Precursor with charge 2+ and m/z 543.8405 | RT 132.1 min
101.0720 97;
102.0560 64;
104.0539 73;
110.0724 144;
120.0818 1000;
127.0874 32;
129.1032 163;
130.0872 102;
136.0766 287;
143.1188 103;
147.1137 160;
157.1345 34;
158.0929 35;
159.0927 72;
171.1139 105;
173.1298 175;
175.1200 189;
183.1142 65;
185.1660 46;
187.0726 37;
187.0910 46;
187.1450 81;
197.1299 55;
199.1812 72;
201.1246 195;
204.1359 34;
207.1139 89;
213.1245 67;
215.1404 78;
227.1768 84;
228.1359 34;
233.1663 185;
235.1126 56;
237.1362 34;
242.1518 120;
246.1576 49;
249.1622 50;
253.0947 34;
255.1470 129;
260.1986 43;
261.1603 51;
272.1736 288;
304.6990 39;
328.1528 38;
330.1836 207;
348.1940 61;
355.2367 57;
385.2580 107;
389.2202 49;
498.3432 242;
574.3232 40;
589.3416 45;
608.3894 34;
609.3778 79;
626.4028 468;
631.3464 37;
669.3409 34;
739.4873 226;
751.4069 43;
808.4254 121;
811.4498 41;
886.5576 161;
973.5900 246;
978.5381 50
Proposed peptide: ISFIQLIPR
Reliability: 99%
Mods: none
Chemical formula: C52H87N13O12
Precursor mass error: +6.2 ppm
Bonds covered: 8 of 8
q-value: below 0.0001
From protein: Uncharacterized protein (CAALFM_C102410CA, A0A1D8PCS2)
Stretches of unproven order: none
Assigned peaks: {"y1 +R": 175.1200, "y2 +P": 272.1736, "y3 +I": 385.2580, "y4 +L": 498.3432, "y5 +Q": 626.4028, "y6 +I": 739.4873, "y7 +F": 886.5576, "y8 +S": 973.5900, "b2 +IS": 201.1246, "b3 +F": 348.1940, "b5 +IQ": 589.3416, "y1-NH3": 158.0929, "y2-NH3": 255.1470, "y5-NH3": 609.3778, "b2-H2O": 183.1142, "b3-H2O": 330.1836, "a2": 173.1298, "int(LI-CO)": 199.1812, "int(LI)": 227.1768, "int(FI-CO)": 233.1663, "int(IQ)": 242.1518, "int(FI)": 261.1603, "int(IQL)": 355.2367, "int(FIQ)": 389.2202, "immonium Q": 101.0720, "immonium F": 120.0818}

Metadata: The sample under study is from Candida albicans. The study examines how loss of the main mitochondrial RNA-degrading complex (mtEXO) changes the mitochondrial proteome of Candida albicans. Proteins from mitochondria isolated from mutant and control strains were compared by LC-MS/MS. Proteins were cut into peptides with trypsin. Instrument: LTQ Orbitrap Elite, HCD.